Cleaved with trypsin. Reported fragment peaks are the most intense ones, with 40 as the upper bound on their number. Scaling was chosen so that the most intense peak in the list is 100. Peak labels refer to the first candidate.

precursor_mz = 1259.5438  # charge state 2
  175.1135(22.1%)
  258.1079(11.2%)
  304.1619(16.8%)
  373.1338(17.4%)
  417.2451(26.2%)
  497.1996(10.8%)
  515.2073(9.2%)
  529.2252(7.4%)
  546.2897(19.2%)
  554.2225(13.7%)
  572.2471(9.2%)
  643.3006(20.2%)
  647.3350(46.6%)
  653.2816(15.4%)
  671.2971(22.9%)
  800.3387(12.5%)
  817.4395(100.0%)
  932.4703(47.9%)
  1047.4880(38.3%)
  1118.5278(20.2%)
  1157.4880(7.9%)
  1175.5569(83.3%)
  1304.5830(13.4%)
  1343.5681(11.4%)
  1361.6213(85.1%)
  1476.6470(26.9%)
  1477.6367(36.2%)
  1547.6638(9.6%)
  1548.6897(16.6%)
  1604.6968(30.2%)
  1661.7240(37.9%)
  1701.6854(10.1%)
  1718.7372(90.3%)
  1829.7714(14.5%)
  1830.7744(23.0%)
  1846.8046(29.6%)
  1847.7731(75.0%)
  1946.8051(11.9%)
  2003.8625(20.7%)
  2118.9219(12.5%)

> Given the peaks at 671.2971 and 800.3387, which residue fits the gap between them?
The residue mass of glutamate (E) is 129.0426, which matches the gap of 129.0416.

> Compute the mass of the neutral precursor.
A neutral mass of 2517.073 Da follows from (m/z − 1.00728) × 2.

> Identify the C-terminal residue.
Arginine, symbol R.

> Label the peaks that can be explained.
258.1079: internal-AGE; 304.1619: y2; 373.1338: internal-AGED; 417.2451: y3; 497.1996: b6-H2O; 515.2073: b6; 546.2897: y4; 554.2225: b7-H2O; 643.3006: a8; 647.3350: y5; 653.2816: b8-H2O; 671.2971: b8; 800.3387: b9; 817.4395: y7; 932.4703: y8; 1047.4880: y9; 1118.5278: y10; 1157.4880: b14; 1175.5569: y11; 1304.5830: y12; 1361.6213: y13; 1476.6470: y14; 1547.6638: y15; 1604.6968: y16; 1661.7240: y17; 1718.7372: y18; 1829.7714: y19-H2O; 1830.7744: y19-NH3; 1847.7731: y19; 2003.8625: y21; 2118.9219: y22

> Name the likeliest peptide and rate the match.
AAAGEDGVEGGGADGEGADDGLTELER [0.99]